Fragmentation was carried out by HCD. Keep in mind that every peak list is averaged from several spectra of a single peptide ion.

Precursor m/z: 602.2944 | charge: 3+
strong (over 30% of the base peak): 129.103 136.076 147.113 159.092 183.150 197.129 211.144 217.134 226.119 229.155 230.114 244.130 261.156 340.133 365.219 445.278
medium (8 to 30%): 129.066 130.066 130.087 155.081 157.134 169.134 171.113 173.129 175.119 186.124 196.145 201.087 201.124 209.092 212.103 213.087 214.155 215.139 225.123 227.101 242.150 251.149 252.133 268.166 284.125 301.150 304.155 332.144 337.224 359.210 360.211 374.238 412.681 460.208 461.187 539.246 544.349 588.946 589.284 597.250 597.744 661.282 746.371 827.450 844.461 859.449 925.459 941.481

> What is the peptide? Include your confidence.
QLAED[Methylthio]PFNNWVALNK
Certainty: confident

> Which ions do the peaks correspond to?
y1-H2O 129.103, y1-NH3 130.087, y1 147.113, immonium W 159.092, a2 214.155, b2-NH3 225.123, b2 242.150, y2-NH3 244.130, y2 261.156, y3 374.238, y4 445.278, y5 544.349, y7-NH3 827.450, y7 844.461, y8-NH3 941.481

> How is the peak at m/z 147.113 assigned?
Ion: y1. m/z: 147.113. Corresponds to the last residue (K), charge 1+.

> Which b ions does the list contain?
b2.

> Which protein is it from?
Small ribosomal subunit protein bS1 (rpsA, P0AG67), residues 435 to 449.